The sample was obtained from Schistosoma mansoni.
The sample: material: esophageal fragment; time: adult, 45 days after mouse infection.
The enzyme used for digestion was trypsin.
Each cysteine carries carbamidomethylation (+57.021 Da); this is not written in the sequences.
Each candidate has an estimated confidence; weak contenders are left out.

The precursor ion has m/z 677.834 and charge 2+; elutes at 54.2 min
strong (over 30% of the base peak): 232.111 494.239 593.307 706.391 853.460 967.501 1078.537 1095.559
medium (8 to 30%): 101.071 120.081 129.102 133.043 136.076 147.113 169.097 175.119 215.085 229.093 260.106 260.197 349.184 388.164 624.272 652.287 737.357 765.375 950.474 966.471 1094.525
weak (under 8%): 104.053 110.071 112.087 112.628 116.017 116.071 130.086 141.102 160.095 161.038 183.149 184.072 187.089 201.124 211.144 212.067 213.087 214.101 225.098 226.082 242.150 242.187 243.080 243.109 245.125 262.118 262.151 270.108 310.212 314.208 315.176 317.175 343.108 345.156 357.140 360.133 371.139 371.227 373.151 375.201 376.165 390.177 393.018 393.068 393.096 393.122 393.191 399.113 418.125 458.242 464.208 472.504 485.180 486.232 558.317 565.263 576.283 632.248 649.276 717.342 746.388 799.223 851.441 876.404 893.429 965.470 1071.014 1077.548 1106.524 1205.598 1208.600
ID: CVQNFLVTMSR
Estimated confidence: very strong, 99%
Mods: only the fixed ones; Formula: C57H95N17O17S2; Calculated mass: 1353.6533 Da; Matched intensity: 65%; Backbone bonds with an ion: 9 of 10; Order not fixed by the main ion series: C1-V2
What each peak is: y1 (175.119), y2 (262.151), y3 (393.191), y4 (494.239), y5 (593.307), y6 (706.391), y7 (853.460), y8 (967.501), y9 (1095.559), b2 (260.106), b3 (388.164), b5 (649.276), y2-NH3 (245.125), y3-NH3 (376.165), y5-NH3 (576.283), y8-NH3 (950.474), y9-H2O (1077.548), y9-NH3 (1078.537), b3-NH3 (371.139), b4-NH3 (485.180), b5-NH3 (632.248), a1 (133.043), a2 (232.111), internal VT (201.124), internal QN (243.109), internal NF (262.118), internal LVT (314.208), internal NFL (375.201), internal QNF (390.177), imm. Q (101.071), imm. M (104.053), imm. R-NH3 (112.087), imm. F (120.081)